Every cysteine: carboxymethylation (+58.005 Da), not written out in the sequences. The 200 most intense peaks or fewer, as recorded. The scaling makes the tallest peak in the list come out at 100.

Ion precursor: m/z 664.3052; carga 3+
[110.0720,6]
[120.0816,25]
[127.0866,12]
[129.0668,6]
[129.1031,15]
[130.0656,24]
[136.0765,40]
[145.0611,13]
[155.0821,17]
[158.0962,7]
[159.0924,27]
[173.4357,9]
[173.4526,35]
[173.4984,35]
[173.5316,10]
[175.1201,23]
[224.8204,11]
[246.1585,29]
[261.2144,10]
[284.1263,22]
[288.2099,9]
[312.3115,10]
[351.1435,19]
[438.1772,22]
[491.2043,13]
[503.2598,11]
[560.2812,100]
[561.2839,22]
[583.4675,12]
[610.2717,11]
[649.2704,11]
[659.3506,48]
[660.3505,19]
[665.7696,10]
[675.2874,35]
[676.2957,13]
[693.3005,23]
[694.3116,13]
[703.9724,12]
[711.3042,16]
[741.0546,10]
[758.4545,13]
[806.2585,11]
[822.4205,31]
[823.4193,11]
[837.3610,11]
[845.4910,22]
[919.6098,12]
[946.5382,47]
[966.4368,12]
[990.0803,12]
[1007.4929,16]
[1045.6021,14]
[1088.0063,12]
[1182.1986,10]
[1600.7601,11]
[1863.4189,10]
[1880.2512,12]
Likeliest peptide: (fo)-NAHSATTWSGQYVGGAEAR
Probability correct: 85%
Other candidates: nothing close
Molecular formula: C84H123N27O30 | Calculated mass: 1989.8929 Da | Mass error: +0.4 ppm | Cleavages seen: 10 of 18 | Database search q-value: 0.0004 | Protein match: Streptavidin (P22629) | Position in protein: 109-127 | Protein's organism: Streptomyces avidinii
Interpreted peaks: 110.0720 imm(H) | 129.0668 int(GA) | 136.0765 imm(Y) | 145.0611 int(SG) | 158.0962 y1-NH3 | 159.0924 imm(W) | 175.1201 y1 | 246.1585 y2 | 351.1435 b3 | 438.1772 b4 | 491.2043 b5-H2O | 503.2598 y5 | 560.2812 y6 | 561.2839 y6 13C | 659.3506 y7 | 660.3505 y7 13C | 693.3005 b7-H2O | 711.3042 b7 | 822.4205 y8 | 823.4193 y8 13C | 1007.4929 y10

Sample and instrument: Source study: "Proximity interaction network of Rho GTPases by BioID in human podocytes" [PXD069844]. Source species: Homo sapiens. Doxycycline-induced BirA-Rho GTPase, 50 uM biotin 16 h, RIPA lysis, streptavidin pulldown, gel stacking band, trypsin digestion, nanoLC 3 h gradient, Orbitrap Fusion HCD, Mascot search. Conditions of this sample: material: immortalized podocytes, streptavidin pulldown; treatment: BioID bait Cdc42; genotype: nucleotide-free mutant. The protease here was trypsin. Analysis was carried out on Orbitrap Fusion.